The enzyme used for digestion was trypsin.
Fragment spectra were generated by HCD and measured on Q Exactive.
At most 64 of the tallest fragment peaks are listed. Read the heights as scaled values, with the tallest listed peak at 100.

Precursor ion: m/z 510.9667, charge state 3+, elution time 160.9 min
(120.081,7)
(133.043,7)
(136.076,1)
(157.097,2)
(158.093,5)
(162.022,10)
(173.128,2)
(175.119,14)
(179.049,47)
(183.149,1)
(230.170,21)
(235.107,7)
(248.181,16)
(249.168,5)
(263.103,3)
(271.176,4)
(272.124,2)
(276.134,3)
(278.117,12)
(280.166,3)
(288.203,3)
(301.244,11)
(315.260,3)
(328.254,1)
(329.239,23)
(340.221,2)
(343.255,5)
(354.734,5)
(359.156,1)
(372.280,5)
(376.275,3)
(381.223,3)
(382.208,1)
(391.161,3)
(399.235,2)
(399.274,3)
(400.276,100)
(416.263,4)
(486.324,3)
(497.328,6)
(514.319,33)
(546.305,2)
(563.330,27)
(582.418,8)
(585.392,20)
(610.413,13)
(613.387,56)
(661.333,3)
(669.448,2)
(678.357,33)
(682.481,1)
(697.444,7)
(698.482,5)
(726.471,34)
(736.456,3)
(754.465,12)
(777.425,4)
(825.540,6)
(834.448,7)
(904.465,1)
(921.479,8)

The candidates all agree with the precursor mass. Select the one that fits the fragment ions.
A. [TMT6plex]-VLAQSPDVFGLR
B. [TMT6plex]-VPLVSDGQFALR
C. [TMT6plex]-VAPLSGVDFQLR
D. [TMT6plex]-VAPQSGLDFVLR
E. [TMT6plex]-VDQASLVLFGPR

C = [TMT6plex]-VAPLSGVDFQLR. b and y ions with a match: 3 for A, 3 for B, 14 for C, 5 for D and 2 for E.

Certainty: 0.99
Assigned peaks: y1 (175.119), y2 (288.203), y3 (416.263), y4 (563.330), y5 (678.357), y6 (777.425), y7 (834.448), y8 (921.479), b1 (329.239), b2 (400.276), b3 (497.328), b4 (610.413), b5 (697.444), b6 (754.465), y1-NH3 (158.093), y2-NH3 (271.176), y3-NH3 (399.235), y4-NH3 (546.305), y5-NH3 (661.333), b6-H2O (736.456), a1 (301.244), a2 (372.280), a4 (582.418), a5 (669.448), a6 (726.471), GV internal (157.097), DF-CO internal (235.107), DF internal (263.103), GVD internal (272.124), FQ internal (276.134), SGVD internal (359.156), DFQ internal (391.161), F immonium (120.081), tag ion (230.170)